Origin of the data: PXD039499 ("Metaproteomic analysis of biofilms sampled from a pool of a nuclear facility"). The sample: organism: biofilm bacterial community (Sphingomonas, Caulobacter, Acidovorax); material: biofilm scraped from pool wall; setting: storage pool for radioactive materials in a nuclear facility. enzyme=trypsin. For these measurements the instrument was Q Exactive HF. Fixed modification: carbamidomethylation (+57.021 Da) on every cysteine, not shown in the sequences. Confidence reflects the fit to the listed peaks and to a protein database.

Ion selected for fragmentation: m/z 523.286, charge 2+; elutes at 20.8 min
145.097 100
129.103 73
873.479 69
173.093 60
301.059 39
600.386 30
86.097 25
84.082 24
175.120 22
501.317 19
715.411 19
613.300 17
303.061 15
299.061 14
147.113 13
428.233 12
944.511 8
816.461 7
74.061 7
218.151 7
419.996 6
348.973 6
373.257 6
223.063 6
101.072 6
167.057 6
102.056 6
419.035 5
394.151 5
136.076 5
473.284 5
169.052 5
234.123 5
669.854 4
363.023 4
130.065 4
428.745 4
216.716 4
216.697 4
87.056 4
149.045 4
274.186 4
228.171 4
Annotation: 74.061 [a_1], 101.072 [Imm-Q], 145.097 [a_2], 173.093 [b_2], 175.120 [y_1], 274.186 [y_2], 373.257 [y_3], 428.233 [y_8-H2O^2], 501.317 [y_4], 600.386 [y_5], 715.411 [y_6], 816.461 [y_7], 873.479 [y_8], 944.511 [y_9]
Shortlist:
#1 TAGTDVQVVR [near certain, 99%]
Mods: none; Calculated mass: 1044.5564 Da; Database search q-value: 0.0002